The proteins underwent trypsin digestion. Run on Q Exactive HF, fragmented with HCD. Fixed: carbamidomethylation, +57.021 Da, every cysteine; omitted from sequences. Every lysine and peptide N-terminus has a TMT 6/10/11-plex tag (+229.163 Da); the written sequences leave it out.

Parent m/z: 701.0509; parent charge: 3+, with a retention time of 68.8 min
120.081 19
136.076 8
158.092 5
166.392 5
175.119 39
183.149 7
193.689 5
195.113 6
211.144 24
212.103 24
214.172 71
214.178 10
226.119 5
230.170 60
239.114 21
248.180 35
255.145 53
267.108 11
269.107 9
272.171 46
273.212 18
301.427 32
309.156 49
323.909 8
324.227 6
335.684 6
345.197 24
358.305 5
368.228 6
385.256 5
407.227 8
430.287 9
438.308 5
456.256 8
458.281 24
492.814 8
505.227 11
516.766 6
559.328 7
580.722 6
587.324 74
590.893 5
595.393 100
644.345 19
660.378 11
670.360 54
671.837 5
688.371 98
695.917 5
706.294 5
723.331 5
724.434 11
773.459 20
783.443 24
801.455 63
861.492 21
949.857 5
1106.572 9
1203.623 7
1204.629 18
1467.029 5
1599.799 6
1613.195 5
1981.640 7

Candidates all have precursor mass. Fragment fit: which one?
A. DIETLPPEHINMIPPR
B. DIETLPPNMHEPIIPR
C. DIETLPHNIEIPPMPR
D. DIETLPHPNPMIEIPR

(B)
A count of matched b and y ions gives 9 for A, 13 for B, 8 for C and 9 for D.

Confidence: firm
Peak labels: 158.092 y_1-NH3+, 175.119 y_1+, 183.149 internal-LP-CO, 195.113 internal-PP, 211.144 internal-LP, 212.103 internal-PN, 230.170 cleaved tag, 239.114 internal-HE-CO, 255.145 y_2-NH3+, 267.108 internal-HE, 269.107 internal-MH, 272.171 y_2+, 309.156 internal-PPN, 324.227 internal-PII, 345.197 b_1+, 368.228 y_3-NH3+, 385.256 y_3+, 430.287 a_2+, 458.281 b_2+, 559.328 a_3+, 587.324 b_3+, 595.393 y_5+, 660.378 a_4+, 670.360 b_4-H2O+, 688.371 b_4+, 706.294 internal-PPNMHE, 724.434 y_6+, 773.459 a_5+, 783.443 b_5-H2O+, 801.455 b_5+, 861.492 y_7+, 1106.572 y_9+, 1203.623 y_10+